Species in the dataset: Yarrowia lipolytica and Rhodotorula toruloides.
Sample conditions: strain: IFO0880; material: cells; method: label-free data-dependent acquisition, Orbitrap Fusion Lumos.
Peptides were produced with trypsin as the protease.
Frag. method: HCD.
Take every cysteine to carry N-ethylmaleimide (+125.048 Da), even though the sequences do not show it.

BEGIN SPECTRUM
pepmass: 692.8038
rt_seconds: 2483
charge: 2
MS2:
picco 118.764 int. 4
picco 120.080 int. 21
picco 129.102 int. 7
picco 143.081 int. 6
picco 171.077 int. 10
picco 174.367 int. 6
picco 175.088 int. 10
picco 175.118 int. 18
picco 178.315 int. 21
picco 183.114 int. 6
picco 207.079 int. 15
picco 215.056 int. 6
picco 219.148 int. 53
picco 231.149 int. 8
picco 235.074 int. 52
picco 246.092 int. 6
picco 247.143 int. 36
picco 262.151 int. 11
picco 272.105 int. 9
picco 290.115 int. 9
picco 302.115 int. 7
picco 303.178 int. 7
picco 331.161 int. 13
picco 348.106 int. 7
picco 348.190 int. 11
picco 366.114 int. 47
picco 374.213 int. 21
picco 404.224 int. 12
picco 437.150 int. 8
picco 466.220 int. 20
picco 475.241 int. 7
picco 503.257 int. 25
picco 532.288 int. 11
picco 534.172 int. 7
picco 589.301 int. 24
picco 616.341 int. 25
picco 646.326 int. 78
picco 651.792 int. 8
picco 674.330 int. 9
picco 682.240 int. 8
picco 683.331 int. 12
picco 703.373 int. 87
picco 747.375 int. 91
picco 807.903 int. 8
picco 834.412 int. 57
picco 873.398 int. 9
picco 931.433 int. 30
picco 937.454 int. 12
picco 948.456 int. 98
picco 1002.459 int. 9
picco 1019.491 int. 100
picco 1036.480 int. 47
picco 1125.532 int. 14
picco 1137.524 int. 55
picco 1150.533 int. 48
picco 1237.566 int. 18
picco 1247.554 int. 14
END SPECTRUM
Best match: M[+15.9949]SMANMSIEAGAR
Conf.: 99%
Elemental formula: C53H93N17O20S3 | Calculated mass: 1383.5945 Da | Precursor error: -1.0 ppm | Matched intensity: 54% | Bonds covered: 11 of 12 | Neutral mass: 1383.593 Da
Peaks accounted for:
mz,ion
171.077,b_2-CH4SO
175.118,y_1
207.079,a_2
235.074,b_2
246.092,internal NM
272.105,internal SMA-H2O
290.115,internal SMA
302.115,b_3-CH4SO
303.178,y_3
348.106,b_3-H2O
366.114,b_3
374.213,y_4
437.150,b_4
466.220,y_9-NH3++
503.257,y_5
534.172,b_5-NH3
616.341,y_6
682.240,b_6
703.373,y_7
834.412,y_8
931.433,y_9-NH3
948.456,y_9
1002.459,y_10-NH3
1019.491,y_10
1150.533,y_11
1237.566,y_12